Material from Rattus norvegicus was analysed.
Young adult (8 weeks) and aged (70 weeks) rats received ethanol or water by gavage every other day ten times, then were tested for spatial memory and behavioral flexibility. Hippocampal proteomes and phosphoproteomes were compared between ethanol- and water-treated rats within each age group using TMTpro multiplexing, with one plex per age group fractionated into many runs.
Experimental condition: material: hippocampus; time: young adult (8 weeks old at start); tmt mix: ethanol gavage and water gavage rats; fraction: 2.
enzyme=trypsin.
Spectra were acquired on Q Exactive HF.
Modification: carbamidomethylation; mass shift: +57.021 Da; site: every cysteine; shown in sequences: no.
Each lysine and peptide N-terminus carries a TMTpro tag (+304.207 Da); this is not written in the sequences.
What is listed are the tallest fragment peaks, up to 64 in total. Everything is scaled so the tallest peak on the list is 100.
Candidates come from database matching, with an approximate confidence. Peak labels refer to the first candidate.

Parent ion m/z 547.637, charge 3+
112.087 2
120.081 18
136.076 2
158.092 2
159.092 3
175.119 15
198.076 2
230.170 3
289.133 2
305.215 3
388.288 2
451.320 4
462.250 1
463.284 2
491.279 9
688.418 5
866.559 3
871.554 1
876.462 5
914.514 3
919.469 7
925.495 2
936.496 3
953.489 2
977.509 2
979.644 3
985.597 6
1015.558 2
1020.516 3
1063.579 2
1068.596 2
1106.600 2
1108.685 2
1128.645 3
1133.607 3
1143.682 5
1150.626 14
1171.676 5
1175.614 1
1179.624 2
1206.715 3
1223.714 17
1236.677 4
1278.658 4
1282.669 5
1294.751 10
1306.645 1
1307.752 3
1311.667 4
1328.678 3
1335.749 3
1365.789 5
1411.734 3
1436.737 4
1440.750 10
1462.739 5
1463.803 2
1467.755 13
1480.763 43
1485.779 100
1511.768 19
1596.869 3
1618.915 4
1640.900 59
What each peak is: 175.119 y1 +R | 462.250 y4 +GVM | 688.418 y6 +LL | 936.496 y8 +PE[Cation:Na] | 1150.626 y10 +IT | 491.279 b2 +GE | 953.489 b6 | 1236.677 b9 +LLG | 1335.749 b10 +V | 158.092 y1-NH3 | 289.133 y2-NH3 | 919.469 y8-NH3 | 1020.516 y9-NH3 | 1133.607 y10-NH3 | 463.284 a2 | 925.495 a6 | 1307.752 a10 | 1640.900 precursor | 112.087 Imm-R-NH3 | 305.215 intact tag
Best hit: GEITPELLGVMR with a sodium ion in place of a proton (+21.982 Da); the site is not settled
Match confidence: 0.90
Other possibilities: none
Protein match: Guanine nucleotide-binding protein G(z) subunit alpha (Gnaz, P19627) | Residues: 118-129 | Organism: Rattus norvegicus | Measured neutral mass: 1639.889 Da